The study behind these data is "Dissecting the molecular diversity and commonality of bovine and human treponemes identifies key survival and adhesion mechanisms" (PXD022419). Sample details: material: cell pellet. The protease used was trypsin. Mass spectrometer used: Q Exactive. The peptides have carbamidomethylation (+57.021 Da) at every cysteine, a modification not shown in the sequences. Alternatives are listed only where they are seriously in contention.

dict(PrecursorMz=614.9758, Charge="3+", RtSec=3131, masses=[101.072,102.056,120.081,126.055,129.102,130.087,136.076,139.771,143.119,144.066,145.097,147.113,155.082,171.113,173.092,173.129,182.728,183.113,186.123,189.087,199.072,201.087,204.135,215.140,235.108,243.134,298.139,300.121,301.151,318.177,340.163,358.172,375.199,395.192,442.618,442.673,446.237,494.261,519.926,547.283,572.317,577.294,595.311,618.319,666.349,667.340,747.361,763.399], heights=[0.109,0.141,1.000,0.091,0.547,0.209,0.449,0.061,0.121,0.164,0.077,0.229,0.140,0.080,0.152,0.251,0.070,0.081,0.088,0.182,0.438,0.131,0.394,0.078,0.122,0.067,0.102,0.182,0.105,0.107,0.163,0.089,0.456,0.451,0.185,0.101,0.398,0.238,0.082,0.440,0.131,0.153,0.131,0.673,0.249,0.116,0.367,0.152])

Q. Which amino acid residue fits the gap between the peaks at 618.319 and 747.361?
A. Observed difference: 129.042. Matching residue: glutamate (E). Residue mass: 129.043.

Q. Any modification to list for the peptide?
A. No reportable modification.

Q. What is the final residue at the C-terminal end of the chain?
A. Lysine (K).

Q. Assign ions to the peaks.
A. y1 (147.113), y2 (204.135), y3 (318.177), y4 (375.199), y5 (446.237), y6 (547.283), y7 (618.319), y8 (747.361), y14++ (666.349), y16++ (763.399), y1-H2O (129.102), y1-NH3 (130.087), y2-H2O (186.123), y3-NH3 (301.151), y4-NH3 (358.172), b2-H2O (199.072), b3-H2O (300.121), a2 (189.087), int. TA-CO (145.097), int. TA-H2O (155.082), int. TA (173.092), int. AE (201.087), int. LE-CO (215.140), int. LE (243.134), int. PAE (298.139), int. PPAE (395.192), int. PPAEV (494.261), int. PPAEVT (595.311), imm E (102.056)

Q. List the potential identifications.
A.
1. DTTPPAEVTALEATAGNGK, probability 0.99